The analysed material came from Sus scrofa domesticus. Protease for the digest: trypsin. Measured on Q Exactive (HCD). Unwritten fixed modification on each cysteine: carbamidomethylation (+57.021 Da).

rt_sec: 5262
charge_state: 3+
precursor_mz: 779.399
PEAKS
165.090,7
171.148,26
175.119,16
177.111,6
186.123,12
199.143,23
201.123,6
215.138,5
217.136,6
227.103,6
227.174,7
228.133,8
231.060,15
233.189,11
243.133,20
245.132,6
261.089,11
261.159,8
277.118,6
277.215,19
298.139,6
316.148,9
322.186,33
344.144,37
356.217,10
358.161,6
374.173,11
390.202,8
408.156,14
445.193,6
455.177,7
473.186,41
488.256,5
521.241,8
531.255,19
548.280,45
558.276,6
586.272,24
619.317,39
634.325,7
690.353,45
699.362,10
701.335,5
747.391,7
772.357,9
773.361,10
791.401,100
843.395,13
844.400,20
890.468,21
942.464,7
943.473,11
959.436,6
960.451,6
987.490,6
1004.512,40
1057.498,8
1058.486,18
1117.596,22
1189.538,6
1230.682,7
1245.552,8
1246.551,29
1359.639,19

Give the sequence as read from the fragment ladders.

For the precursor at m/z 779.399 in charge state 3+, the neutral mass is 2335.175 Da.

The y ladder begins at 19.018 (water plus a proton) and is read from the C-terminus:
y1 175.119: +156.101 = R
y2 322.186: +147.067 = F
y4 548.280: +226.094 = a gap consistent with E + P
y5 619.317: +71.037 = A
y6 690.353: +71.036 = A
y7 791.401: +101.048 = T
y8 890.468: +99.067 = V
y9 1004.512: +114.044 = N
y10 1117.596: +113.084 = L/I
y11 1230.682: +113.086 = L/I
Delta mass, final y ion to intact peptide (MH+): 1105.50 = a gap, left open

In the b series, reading runs from the N-terminus and begins at a proton (1.007):
b2 231.060: +230.053 = tentatively D + D
b3 344.144: +113.084 = L/I
b4 473.186: +129.042 = E
b5 586.272: +113.086 = L/I
b ion 959.436: +373.164 = a gap, left open

Joining the ladders at b 959.436 and y 1230.682: 147.07 = F

Sequence with mass gaps: (230.053 Da)LEL(373.164 Da)FLLNVTAA(226.094 Da)FR. Read L as L or I.

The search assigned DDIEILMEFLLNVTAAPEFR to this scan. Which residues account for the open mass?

- DD: calculated 230.054, observed 230.053
- LME: calculated 373.167, observed 373.164
- PE: calculated 226.095, observed 226.094
The peptide's calculated mass is 2335.177 Da.

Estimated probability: 0.99
Interpreted peaks: y1 (175.12), internal VT (201.12), internal IE-28 (215.14), internal LM-28 (217.14), internal PE (227.10), internal IL (227.17), internal LN (228.13), b2 (231.06), internal IE (243.13), internal LM (245.13), internal ME (261.09), internal FL (261.16), internal EF (277.12), internal APE (298.14), a3 (316.15), y2 (322.19), b3 (344.14), internal IEI (356.22), internal DIE (358.16), internal LME (374.17), internal EFL (390.20), internal MEF (408.16), a4 (445.19), b4-18 (455.18), b4 (473.19), internal LMEF (521.24), y4-17 (531.26), y4 (548.28), a5 (558.28), b5 (586.27), y5 (619.32), y6 (690.35), y7 (791.40), y8 (890.47), b8 (959.44), y9-17 (987.49), y9 (1004.51), y10 (1117.60), y11 (1230.68)
Apparently also in the isolation window: VVIGMDVAASEFYR [z=2] - b2 (199.14), y6 (772.36), y7 (843.40), y8 (942.46), y11 (1245.55)